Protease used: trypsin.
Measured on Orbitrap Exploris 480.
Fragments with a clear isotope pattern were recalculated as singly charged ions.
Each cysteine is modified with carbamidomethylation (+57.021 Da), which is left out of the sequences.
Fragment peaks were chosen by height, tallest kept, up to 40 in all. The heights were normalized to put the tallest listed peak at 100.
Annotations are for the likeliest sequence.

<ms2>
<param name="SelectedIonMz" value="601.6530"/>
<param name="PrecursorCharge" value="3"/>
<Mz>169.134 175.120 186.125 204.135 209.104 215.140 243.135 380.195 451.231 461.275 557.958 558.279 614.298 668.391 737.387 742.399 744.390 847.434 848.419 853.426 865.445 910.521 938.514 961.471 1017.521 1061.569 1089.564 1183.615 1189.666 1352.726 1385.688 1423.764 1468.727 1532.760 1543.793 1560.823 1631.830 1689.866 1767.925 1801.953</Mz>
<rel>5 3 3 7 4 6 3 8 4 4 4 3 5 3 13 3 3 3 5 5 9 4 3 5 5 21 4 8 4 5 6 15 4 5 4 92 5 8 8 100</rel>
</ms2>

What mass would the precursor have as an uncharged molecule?
The calculation (m/z − 1.00728) × 3 returns 1801.937 Da.

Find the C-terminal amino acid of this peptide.
Residue: lysine (K).

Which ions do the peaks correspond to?
186.125: y(2)-H2O
204.135: y(2)
209.104: internal HA
215.140: a(2)
243.135: b(2)
380.195: b(3)
451.231: b(4)
461.275: y(5)
614.298: b(5)
737.387: y(7)
742.399: b(6)
847.434: y(8)-H2O
848.419: y(8)-NH3
865.445: y(8)
910.521: a(8)
938.514: b(8)
1061.569: y(10)
1189.666: y(11)
1352.726: y(12)
1423.764: y(13)
1468.727: b(13)-H2O
1543.793: y(14)-NH3
1560.823: y(14)
1689.866: y(15)

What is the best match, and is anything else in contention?
LEHAYKPVQFEGSLGK
Conf.: almost certain